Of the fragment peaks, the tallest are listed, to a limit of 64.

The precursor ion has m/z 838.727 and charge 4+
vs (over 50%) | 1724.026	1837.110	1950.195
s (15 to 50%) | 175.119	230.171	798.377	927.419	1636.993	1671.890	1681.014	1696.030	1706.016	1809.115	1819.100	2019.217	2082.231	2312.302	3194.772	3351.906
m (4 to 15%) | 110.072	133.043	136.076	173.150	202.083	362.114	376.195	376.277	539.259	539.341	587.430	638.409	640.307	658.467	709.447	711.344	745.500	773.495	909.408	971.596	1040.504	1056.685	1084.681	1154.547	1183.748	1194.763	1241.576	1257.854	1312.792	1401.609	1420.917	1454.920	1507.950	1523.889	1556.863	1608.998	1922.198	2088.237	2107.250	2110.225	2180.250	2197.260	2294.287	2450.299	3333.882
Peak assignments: 136.076 = immonium Y | 230.171 = intact tag | 376.277 = y1 | 539.341 = y2 | 638.409 = y3 | 709.447 = y4 | 745.500 = a3 | 773.495 = b3 | 971.596 = b5 | 1056.685 = a6 | 1084.681 = b6 | 1183.748 = b7 | 1194.763 = y6 | 1312.792 = b8 | 1454.920 = y8 | 1556.863 = b10 | 1671.890 = b11 | 1681.014 = y10 | 3351.906 = parent
Possible identities:
  [TMT6plex]-EGK[TMT6plex]PTIVEEDDPELFK[TMT6plex]QAVYK[TMT6plex], firm, 99%
Mods: a TMT 6/10/11-plex tag on the N-terminus, a TMT 6/10/11-plex tag on K3, a TMT 6/10/11-plex tag on K16 and a TMT 6/10/11-plex tag on K21 | Formula: C142[13C]16H251N29[15N]4O45 | Explained intensity: 25% | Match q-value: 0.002

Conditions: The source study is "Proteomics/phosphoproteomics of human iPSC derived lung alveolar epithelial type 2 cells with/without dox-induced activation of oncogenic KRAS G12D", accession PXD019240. This sample is of Homo sapiens origin. Experimental condition: strain: iPSC line with NKX2-1 GFP and SFTPC tdTomato reporters; material: iPSC-derived alveolar epithelial type 2 cells; genotype: doxycycline-inducible KRAS G12D in AAVS1; extract: whole proteome; tmt mix: doxycycline vs vehicle. Proteins were subjected to digestion with trypsin. The data come from Q Exactive HF-X. Multiply charged fragments may be listed at their singly charged m/z, since the data were charge-deconvoluted.